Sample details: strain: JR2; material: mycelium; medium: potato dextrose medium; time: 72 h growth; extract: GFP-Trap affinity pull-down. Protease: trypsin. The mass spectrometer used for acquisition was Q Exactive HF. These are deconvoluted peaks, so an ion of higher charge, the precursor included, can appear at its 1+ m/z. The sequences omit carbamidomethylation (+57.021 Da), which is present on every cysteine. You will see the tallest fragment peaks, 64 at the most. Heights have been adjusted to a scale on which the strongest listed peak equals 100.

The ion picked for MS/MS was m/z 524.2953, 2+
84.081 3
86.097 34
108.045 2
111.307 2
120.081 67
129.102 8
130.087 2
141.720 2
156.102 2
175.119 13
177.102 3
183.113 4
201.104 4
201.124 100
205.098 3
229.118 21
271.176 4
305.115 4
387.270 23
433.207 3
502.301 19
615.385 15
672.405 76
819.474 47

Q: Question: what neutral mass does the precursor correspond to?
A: Mass (neutral) 1046.576 Da, computed as (m/z − 1.00728) × 2.

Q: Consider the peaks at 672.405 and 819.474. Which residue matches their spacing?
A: Measured gap 147.069 versus residue mass 147.068: a match to phenylalanine (F).

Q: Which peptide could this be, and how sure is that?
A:
1. DLFGLDVLR (0.99)

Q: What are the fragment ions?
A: y1 (175.119) | y3 (387.270) | y4 (502.301) | y5 (615.385) | y6 (672.405) | y7 (819.474) | b2 (229.118) | b4 (433.207) | y2-NH3 (271.176) | a2 (201.124) | internal-FG-CO (177.102) | internal-FG (205.098) | L/I immonium (86.097) | F immonium (120.081)

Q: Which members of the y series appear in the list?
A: y1, y3, y4, y5, y6 and y7.

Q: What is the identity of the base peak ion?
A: m/z 201.124 is a2: the first 2 residues (DL), charge 1+, minus CO.

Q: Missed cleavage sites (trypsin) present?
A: Missed cleavages: none.

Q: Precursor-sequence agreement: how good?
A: Since the calculated m/z is 524.2953, the error works out to 0.0 ppm.